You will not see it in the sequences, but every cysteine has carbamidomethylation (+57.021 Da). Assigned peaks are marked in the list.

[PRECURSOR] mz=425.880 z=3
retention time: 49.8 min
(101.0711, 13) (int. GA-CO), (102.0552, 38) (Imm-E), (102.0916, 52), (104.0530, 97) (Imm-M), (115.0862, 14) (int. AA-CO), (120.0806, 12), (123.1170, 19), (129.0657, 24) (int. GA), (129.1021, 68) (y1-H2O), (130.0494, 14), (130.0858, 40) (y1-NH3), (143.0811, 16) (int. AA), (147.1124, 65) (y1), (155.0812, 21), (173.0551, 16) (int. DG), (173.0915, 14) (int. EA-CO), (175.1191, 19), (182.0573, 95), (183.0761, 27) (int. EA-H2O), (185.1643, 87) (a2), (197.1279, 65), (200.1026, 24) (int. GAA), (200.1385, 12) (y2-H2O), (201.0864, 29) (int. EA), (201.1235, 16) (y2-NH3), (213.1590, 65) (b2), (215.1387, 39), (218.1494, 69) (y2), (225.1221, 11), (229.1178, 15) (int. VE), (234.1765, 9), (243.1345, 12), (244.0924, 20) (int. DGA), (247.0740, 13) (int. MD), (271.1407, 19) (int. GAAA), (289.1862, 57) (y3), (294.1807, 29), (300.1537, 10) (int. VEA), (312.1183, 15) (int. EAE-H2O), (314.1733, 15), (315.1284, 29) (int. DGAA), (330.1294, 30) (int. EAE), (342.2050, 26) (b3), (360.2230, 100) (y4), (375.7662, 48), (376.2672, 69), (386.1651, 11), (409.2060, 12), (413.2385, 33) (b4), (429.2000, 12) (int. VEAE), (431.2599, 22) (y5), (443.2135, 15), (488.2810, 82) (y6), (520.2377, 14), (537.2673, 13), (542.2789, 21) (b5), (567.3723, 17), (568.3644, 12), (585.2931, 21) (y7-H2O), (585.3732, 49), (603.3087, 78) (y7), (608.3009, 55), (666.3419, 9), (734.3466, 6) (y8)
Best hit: LVEAEMDGAAAAK (prob. 99%)
Modifications: none
Theoretical neutral mass: 1274.6177 Da
Share of listed intensity explained: 65%
Order not fixed by the main ion series: L1-V2

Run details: Species of origin: Homo sapiens. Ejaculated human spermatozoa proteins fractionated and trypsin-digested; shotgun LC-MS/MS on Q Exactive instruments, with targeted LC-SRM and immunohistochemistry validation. The sample: material: ejaculated spermatozoa. Digestion of the proteins employed trypsin. Ion dissociation was performed by HCD.